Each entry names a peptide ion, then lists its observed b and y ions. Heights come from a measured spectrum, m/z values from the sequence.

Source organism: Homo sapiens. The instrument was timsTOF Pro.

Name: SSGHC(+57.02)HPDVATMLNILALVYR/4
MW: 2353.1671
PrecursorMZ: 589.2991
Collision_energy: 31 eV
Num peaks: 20
338.182 73 y2
367.732 59 y6^2
437.251 9 y3
439.664 35 b8^2
489.198 8 b9^2
524.717 44 b10^2
529.182 35 b5
550.335 40 y4
575.241 49 b11^2
621.372 100 y5
640.761 24 b12^2
666.241 54 b6
697.303 25 b13^2
734.456 34 y6
754.324 54 b14^2
810.867 8 b15^2
847.540 47 y7
878.321 27 b8
1048.427 49 b10
1280.515 30 b12

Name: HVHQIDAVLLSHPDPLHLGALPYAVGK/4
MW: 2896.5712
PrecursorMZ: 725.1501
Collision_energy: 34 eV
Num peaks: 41
204.134 28 y2
237.135 75 b2
365.685 97 b6^2
374.194 43 b3
374.240 92 y4
401.204 94 b7^2
450.738 70 b8^2
507.280 75 b9^2
537.303 66 y5
563.324 62 y11^2
563.822 100 b10^2
607.338 47 b11^2
619.866 70 y12^2
634.356 68 y6
668.393 78 y13^2
724.394 16 b13^2
725.906 99 y14^2
730.363 13 b6
747.440 68 y7
774.433 52 y15^2
781.907 84 b14^2
801.400 30 b7
818.477 49 y8
830.434 39 b15^2
875.499 82 y9
886.478 56 y17^2
886.976 78 b16^2
900.469 13 b8
943.020 29 y18^2
955.505 82 b17^2
988.583 28 y10
999.562 51 y19^2
1013.553 66 b9
1084.615 54 y21^2
1126.637 27 b10
1132.619 35 b21^2
1181.145 14 b22^2
1213.669 29 b11
1262.677 28 b23^2
1262.700 44 y24^2
1659.860 13 b15

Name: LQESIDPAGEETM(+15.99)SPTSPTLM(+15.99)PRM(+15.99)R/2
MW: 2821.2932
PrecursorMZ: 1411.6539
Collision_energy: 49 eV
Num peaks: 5
458.225 73 b4
686.336 33 b6
783.388 79 b7
1405.693 36 y12
1417.615 100 b13

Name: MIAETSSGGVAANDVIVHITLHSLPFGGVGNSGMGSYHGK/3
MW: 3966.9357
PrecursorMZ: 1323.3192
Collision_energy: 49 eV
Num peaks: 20
245.132 89 b2
316.169 37 b3
445.212 79 b4
648.310 27 y6
720.323 56 b7
776.354 69 y16^2
779.350 61 y7
834.366 100 b9
876.412 48 y18^2
944.942 13 y19^2
1004.472 48 b11
1108.549 40 y22^2
1152.586 13 b23^2
1209.128 76 b24^2
1250.558 17 y13
1283.155 76 y25^2
1447.224 35 y28^2
1518.261 69 y30^2
1566.793 13 b32^2
1624.817 29 y33^2

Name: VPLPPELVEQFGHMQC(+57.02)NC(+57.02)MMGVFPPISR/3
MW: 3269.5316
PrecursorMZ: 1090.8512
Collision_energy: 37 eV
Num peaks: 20
310.213 76 b3
407.265 12 b4
472.288 13 y4
569.341 96 y5
633.361 67 b6
716.409 49 y6
722.385 100 b13^2
815.477 35 y7
851.935 53 b15^2
872.499 28 y8
1003.539 12 y9
1084.970 14 y18^2
1148.999 27 y19^2
1213.520 46 y20^2
1278.072 28 b22^2
1306.704 16 b12
1351.606 38 b23^2
1400.133 68 b24^2
1432.644 33 y24^2
1481.171 35 y25^2

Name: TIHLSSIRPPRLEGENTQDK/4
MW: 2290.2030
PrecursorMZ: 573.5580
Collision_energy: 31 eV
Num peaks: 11
352.198 88 b3
465.282 97 b4
517.243 65 y9^2
686.415 17 b12^2
734.332 43 y6
791.353 15 y7
826.939 15 y14^2
870.455 95 y15^2
900.989 80 b16^2
913.971 69 y16^2
920.396 100 y8

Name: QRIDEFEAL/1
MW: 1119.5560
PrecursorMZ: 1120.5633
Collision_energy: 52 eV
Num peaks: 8
285.167 49 b2
398.251 16 b3
513.278 100 b4
642.321 62 b5
789.389 22 b6
918.432 29 b7
989.469 59 b8
992.505 37 y8

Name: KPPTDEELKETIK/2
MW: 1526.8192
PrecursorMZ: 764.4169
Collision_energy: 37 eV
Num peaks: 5
260.197 100 y2
361.245 78 y3
618.382 55 y5
910.452 42 b8
1104.578 75 y9

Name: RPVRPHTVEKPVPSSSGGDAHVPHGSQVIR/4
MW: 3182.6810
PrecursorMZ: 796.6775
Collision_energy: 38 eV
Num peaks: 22
447.251 45 y8^2
472.283 50 b8^2
496.785 50 y9^2
509.331 9 b4
536.804 61 b9^2
565.315 56 y10^2
600.833 84 y11^2
600.852 40 b10^2
659.383 43 y6
698.912 11 b12^2
796.442 21 y7
834.471 9 b15^2
893.495 44 y8
894.443 77 y18^2
906.497 28 b17^2
992.522 100 b19^2
992.564 22 y9
1028.040 24 b20^2
1096.570 51 b21^2
1129.623 45 y10
1146.104 58 b22^2
1200.660 44 y11

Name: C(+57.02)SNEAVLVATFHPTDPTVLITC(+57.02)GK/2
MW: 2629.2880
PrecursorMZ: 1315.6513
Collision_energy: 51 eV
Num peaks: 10
465.213 71 y4
562.193 12 b5
578.297 70 y5
661.261 14 b6
691.381 19 y6
774.345 100 b7
873.413 26 b8
944.451 25 b9
988.550 14 y9
1045.498 80 b10